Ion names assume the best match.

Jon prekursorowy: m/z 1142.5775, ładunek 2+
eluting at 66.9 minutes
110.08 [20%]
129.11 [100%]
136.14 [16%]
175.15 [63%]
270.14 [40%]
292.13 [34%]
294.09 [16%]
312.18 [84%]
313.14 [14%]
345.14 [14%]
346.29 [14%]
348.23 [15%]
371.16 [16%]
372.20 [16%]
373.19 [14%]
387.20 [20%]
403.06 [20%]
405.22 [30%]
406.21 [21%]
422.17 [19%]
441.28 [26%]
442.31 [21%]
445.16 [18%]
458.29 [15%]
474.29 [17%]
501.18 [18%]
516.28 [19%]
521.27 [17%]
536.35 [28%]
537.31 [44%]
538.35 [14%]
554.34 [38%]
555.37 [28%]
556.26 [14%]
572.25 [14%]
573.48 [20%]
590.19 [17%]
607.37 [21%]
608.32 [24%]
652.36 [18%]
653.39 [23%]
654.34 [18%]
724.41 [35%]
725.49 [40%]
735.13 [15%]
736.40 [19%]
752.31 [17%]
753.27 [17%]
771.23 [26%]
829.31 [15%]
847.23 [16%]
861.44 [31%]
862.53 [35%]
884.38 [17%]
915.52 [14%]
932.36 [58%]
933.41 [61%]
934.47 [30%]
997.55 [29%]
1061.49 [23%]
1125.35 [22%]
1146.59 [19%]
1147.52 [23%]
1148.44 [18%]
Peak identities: 175.15 = y1 +R, 312.18 = y2 +H, 441.28 = y3 +E, 554.34 = y4 +L, 653.39 = y5 +V, 724.41 = y6 +A, 861.44 = y7 +H, 932.36 = y8 +A, 1146.59 = y10 +TI, 292.13 = b2 +YK, 405.22 = b3 +L, 736.40 = b6 +TDD, 294.09 = y2-H2O, 537.31 = y4-NH3, 915.52 = y8-NH3, 387.20 = b3-H2O, 110.08 = Imm-H, 538.35 = y4-NH3 isotope
Likeliest peptide: YKLTDDEC[Carbamidomethyl]LTIAHAVLEHR (secure)
Modifications: carbamidomethylation on C8
Formula: C99H158N28O32S
Calculated monoisotopic mass: 2283.1318 Da
Matched intensity: 36%
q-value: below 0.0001
From protein: Putative HD domain protein (SPN3US_0251, G5DEZ4)
Protein's organism: Salmonella phage
Order not fixed by the main ion series: Y1-K2, T4-D6, E7-L9, T10-I11

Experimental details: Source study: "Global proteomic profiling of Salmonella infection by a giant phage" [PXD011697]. The sample comes from Salmonella phage SPN3US. Sample details: material: cells; medium: M9CA medium with glucose. Digested with trypsin. The spectra were recorded on Orbitrap Fusion Lumos. The fragment scans are low resolution (about ±0.5 m/z).